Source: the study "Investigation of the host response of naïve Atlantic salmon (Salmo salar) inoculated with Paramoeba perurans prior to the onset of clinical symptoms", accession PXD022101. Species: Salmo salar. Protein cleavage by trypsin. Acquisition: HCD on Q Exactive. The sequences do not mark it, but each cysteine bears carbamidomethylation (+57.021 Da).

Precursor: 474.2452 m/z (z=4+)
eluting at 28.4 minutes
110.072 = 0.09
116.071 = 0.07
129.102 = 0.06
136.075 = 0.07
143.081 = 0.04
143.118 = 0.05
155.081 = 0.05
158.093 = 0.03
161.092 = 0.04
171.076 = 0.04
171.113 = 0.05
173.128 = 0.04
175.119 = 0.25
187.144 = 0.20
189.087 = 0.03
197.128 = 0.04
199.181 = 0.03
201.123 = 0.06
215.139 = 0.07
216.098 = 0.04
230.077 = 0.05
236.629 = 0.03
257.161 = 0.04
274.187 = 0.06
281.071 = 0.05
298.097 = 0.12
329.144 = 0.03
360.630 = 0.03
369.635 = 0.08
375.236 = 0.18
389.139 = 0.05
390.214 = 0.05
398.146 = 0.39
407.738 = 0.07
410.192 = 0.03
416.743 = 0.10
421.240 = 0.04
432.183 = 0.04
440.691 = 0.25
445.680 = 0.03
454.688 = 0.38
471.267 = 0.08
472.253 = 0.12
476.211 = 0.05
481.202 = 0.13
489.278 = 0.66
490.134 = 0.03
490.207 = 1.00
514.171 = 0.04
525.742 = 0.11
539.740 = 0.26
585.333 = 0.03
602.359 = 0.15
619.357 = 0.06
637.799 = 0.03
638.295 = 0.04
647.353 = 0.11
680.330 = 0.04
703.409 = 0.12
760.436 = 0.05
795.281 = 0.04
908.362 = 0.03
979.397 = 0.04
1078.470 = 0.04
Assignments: 175.119 (y1 +R), 274.187 (y2 +V), 375.236 (y3 +T), 489.278 (y4 +N), 602.359 (y5 +I), 703.409 (y6 +T), 298.097 (b2 +CH), 514.171 (b4 +TD), 369.635 (b6²⁺ +SH), 795.281 (b7 +G), 398.146 (b7²⁺), 908.362 (b8 +I), 454.688 (b8²⁺), 979.397 (b9 +A), 490.207 (b9²⁺), 1078.470 (b10 +V), 539.740 (b10²⁺), 158.093 (y1-NH3), 257.161 (y2-NH3), 471.267 (y4-H2O), 472.253 (y4-NH3), 236.629 (y4-NH3²⁺), 585.333 (y5-NH3), 360.630 (b6-H2O²⁺), 389.139 (b7-H2O²⁺), 445.680 (b8-H2O²⁺), 481.202 (b9-H2O²⁺), 637.799 (b12-H2O²⁺), 143.118 (GI-CO internal), 171.113 (GI internal), 173.128 (TV-CO internal), 187.144 (IT-CO internal), 197.128 (IT-H2O internal), 201.123 (TV internal), 215.139 (IT internal), 216.098 (NT internal), 110.072 (Imm-H), 638.295 (b12-H2O²⁺ M+1)
Candidate: CHTDSHGIAVITINTVR
Assignment confidence: 99%
Elemental formula: C79H132N26O26S; Mass error: -0.5 ppm; Intensity explained: 76%; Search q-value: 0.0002; Species: Salmo salar; Residues whose order the peaks leave open: C1-H2, T3-D4, S5-H6